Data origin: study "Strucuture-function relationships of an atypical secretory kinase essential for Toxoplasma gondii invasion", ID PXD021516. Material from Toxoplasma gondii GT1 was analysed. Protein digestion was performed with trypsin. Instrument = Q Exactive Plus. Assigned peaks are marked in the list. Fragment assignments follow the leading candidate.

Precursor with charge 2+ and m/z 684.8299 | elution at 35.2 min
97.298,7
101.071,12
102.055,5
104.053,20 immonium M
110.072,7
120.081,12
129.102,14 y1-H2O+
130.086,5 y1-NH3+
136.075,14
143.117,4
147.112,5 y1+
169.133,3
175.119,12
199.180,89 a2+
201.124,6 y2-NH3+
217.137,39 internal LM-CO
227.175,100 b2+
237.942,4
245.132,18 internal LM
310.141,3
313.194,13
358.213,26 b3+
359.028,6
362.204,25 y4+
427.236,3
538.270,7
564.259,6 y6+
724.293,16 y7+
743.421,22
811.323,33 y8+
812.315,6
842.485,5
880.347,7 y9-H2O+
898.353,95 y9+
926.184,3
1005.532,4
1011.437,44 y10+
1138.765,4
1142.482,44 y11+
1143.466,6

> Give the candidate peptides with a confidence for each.
LLMLSSC(+57.02)SDGSAK, probability 99%

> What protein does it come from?
Eukaryotic translation initiation factor 3 subunit I (TGGT1_289830, A0A125YIM0), residues 203 to 215.

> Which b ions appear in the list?
b2 and b3.

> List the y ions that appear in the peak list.
y1, y4, y6, y7, y8, y9, y10 and y11.